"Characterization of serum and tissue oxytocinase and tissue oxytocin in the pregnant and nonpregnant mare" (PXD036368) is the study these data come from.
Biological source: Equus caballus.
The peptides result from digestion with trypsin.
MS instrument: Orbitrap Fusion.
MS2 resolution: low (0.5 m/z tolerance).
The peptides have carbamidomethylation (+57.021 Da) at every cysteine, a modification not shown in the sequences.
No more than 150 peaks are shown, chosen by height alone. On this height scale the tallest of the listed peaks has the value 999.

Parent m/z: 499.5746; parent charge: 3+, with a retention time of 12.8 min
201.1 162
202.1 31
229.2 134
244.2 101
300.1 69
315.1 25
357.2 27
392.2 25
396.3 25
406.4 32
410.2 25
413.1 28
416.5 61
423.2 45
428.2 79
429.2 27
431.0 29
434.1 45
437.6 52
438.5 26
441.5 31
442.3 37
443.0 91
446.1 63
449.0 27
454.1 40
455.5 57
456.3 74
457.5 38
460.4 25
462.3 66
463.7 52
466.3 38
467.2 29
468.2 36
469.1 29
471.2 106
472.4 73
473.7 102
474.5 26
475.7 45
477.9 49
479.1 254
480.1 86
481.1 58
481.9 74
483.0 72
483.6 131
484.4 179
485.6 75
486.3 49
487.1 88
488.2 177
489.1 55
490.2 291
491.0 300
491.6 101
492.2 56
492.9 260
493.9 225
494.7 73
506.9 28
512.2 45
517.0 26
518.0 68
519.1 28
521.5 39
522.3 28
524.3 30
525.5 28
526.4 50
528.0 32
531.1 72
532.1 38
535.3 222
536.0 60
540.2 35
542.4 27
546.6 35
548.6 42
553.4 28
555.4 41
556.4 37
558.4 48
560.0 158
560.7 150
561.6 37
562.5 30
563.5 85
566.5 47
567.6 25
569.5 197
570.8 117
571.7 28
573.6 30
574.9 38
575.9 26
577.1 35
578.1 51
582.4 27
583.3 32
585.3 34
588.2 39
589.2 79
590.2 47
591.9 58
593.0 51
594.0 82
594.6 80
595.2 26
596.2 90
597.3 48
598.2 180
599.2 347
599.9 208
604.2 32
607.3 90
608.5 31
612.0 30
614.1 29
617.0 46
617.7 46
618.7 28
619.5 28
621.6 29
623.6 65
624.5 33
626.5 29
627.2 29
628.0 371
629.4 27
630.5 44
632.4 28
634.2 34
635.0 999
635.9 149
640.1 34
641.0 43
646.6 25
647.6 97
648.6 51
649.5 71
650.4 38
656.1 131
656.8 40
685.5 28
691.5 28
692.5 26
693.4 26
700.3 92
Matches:
  DLAGAGEVEGHSQAR (0.99)
Elemental formula: C60H97N21O24; Calculated mass: 1495.7015 Da; Matched intensity: 19%; Backbone bonds with an ion: 5 of 14; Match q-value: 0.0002; Taxon: Equus caballus; Residues the ladder does not order: D1-L2, G6-G10, H11-R15
Assignments:
a2 201.1
b2 or y2-17 229.2
y10(2+) 535.3
y11(2+) 570.8
y5 598.2
y12(2+) 599.2
y13(2+) 635.0